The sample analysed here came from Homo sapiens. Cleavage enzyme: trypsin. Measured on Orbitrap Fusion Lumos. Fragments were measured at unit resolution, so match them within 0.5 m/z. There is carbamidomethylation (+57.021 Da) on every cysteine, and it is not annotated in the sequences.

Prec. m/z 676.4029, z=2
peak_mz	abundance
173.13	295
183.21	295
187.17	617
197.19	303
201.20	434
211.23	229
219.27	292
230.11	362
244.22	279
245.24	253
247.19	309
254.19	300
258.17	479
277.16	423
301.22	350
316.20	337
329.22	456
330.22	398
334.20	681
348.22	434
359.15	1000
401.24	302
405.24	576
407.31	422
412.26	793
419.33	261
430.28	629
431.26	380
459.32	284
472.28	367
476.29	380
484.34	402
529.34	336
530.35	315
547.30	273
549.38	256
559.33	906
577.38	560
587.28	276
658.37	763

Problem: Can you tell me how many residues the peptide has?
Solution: The peptide has 12 residues.

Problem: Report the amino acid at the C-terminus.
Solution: Residue: lysine (K).

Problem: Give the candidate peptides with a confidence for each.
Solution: SVAFKIFELGLK
Estimated probability: 0.98
Next best: none found

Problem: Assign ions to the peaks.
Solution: y4+ (430.28), y5+ (559.33), b2+ (187.17), b3+ (258.17), b4+ (405.24), y4-H2O+ (412.26), a3+ (230.11)

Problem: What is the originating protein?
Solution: Cleavage stimulation factor subunit 3 (CSTF3, Q12996), residues 427 to 438.